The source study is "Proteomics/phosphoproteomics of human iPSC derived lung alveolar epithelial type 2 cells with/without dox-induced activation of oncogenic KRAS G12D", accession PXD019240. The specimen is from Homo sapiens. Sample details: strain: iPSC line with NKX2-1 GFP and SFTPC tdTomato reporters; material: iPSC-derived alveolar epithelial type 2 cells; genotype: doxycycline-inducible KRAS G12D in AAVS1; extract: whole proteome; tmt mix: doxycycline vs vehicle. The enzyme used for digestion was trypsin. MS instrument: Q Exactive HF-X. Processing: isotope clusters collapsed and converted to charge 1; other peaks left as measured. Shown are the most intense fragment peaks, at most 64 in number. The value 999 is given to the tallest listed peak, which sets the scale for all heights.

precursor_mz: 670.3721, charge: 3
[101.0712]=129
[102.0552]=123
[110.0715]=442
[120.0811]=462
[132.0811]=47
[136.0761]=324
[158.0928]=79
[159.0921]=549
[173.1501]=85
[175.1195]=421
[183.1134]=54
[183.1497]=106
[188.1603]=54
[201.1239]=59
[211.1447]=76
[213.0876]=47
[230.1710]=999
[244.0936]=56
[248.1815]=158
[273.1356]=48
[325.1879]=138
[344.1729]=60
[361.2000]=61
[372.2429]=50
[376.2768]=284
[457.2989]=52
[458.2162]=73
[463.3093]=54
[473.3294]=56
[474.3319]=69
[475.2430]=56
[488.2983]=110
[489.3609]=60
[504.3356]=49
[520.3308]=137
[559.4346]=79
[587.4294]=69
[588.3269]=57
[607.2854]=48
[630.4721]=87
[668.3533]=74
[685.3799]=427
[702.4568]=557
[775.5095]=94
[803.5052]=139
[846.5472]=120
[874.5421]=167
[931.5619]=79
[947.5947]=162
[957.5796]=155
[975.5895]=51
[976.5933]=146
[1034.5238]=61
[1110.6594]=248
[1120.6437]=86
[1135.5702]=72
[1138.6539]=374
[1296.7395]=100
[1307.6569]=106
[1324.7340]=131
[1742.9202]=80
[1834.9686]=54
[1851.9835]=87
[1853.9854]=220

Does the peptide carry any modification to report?
Yep: a TMT 6/10/11-plex tag on the N-terminus and a TMT 6/10/11-plex tag on K1.

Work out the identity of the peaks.
136.0761 → imm Y
158.0928 → y1-17
159.0921 → imm W
175.1195 → y1
183.1497 → internal PL-28
211.1447 → internal PL
230.1710 → intact tag
325.1879 → internal PLN
344.1729 → y2-17
361.2000 → y2
458.2162 → y3-17
475.2430 → y3
488.2983 → b5^2+
559.4346 → a1
587.4294 → b1
588.3269 → y4
668.3533 → y5-17
685.3799 → y5
702.4568 → b2
775.5095 → a3
803.5052 → b3
846.5472 → a4
874.5421 → b4
947.5947 → a5
957.5796 → b5-18
975.5895 → b5
1034.5238 → y7
1110.6594 → a6
1120.6437 → b6-18
1135.5702 → y8
1138.6539 → b6
1296.7395 → a7
1307.6569 → y10
1324.7340 → b7

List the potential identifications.
(tmt)-K(tmt)DTATYWPLNWR
P(correct): 99%

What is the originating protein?
Putative E3 ubiquitin-protein ligase UBR7 (UBR7, Q8N806), residues 299 to 310.